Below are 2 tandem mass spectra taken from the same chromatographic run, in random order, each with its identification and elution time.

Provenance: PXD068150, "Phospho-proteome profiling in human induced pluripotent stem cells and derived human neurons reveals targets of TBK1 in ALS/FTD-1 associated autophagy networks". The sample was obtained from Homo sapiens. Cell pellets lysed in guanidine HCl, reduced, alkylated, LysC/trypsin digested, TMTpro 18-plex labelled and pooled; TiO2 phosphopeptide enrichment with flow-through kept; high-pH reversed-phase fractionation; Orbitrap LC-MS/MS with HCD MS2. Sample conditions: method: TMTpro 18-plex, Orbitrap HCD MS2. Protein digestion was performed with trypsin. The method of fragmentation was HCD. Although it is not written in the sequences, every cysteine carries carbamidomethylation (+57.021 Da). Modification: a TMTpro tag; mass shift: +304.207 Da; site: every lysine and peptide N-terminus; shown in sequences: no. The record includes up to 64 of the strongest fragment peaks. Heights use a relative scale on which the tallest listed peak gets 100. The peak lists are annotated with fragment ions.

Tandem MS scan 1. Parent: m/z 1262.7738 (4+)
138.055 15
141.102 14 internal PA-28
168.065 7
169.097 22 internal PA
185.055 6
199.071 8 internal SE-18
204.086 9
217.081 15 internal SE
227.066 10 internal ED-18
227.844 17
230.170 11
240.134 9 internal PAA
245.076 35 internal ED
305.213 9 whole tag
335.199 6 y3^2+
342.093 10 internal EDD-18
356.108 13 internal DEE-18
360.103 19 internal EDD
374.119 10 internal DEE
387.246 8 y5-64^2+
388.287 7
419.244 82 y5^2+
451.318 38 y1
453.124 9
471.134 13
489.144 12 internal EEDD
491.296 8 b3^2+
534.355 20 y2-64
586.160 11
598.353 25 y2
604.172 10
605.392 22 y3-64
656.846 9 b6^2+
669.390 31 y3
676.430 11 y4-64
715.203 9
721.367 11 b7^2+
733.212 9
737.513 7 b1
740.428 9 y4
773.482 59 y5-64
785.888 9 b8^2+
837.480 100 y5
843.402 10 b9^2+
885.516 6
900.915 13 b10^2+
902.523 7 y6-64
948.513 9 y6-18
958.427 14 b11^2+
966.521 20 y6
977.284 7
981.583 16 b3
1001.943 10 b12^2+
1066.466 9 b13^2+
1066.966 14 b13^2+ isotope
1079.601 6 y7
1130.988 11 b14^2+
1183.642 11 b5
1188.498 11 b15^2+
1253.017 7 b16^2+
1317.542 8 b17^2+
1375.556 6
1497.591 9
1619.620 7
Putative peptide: KEDSDEEEDDDSEEDEEDDEDEDEDEDEIEPAAM[Oxidation]K
Est. probability: 99%
tR = 135.1 min

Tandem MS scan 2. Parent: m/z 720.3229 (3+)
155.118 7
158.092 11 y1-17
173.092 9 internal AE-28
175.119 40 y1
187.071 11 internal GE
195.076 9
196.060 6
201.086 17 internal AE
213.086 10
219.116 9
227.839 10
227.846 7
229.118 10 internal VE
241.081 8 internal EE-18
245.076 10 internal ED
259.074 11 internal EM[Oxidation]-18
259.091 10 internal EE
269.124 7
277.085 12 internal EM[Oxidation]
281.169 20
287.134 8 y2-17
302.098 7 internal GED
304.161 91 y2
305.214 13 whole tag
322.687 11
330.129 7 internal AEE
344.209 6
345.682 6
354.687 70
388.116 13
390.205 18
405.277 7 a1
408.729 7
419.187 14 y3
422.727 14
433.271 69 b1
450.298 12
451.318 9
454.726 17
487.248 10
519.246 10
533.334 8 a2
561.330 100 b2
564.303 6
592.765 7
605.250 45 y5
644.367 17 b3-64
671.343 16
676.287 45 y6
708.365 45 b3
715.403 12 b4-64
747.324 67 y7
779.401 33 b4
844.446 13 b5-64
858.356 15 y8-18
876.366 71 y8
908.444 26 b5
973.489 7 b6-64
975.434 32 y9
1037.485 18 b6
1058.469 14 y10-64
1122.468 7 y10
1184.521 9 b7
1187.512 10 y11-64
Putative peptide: QQM[Oxidation]AEEM[Oxidation]VEAAGEDER
Est. probability: 99%
tR = 107.3 min